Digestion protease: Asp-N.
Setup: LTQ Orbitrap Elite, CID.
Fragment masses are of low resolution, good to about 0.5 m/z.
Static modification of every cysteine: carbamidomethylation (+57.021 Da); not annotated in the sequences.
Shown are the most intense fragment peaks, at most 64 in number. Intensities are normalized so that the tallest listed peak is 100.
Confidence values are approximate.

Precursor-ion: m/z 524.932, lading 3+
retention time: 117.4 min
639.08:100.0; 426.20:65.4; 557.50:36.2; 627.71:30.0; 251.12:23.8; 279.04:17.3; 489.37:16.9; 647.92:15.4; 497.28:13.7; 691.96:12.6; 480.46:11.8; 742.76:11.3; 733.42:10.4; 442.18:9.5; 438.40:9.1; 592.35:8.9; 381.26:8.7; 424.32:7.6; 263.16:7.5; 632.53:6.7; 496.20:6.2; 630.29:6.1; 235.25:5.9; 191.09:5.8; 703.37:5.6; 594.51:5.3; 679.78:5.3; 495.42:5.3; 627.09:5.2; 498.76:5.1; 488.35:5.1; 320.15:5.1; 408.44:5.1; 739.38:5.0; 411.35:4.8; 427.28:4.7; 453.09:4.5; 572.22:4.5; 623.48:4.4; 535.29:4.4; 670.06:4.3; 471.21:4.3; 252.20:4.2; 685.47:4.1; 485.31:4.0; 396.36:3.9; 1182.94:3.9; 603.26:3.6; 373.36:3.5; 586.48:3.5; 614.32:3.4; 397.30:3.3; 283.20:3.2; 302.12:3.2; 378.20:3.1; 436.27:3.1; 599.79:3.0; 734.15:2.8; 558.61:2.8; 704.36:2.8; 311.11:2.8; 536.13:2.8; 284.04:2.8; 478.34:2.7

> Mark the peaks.
y12-H2O++	639.08
y11-H2O++	557.50
b11++	627.71
a2+	251.12
b2+	279.04
y12++	647.92
b12++	691.96
b13++	742.76
b13-H2O++	733.42
b3+	442.18
y2+	191.09
y7+	703.37
y3+	320.15
b6-H2O+	739.38
b9++	535.29
b8++	471.21
y6-H2O+	614.32
y3-H2O+	302.12
y7+ 13C	704.36

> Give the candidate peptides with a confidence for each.
DYYVESLAKLAETA
Confidence: 99%

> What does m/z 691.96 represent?
The peak at m/z 691.96 is the ion b12++, which here means the first 12 residues (DYYVESLAKLAE), charge 2+.

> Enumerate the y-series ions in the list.
y2, y3, y7 and y12.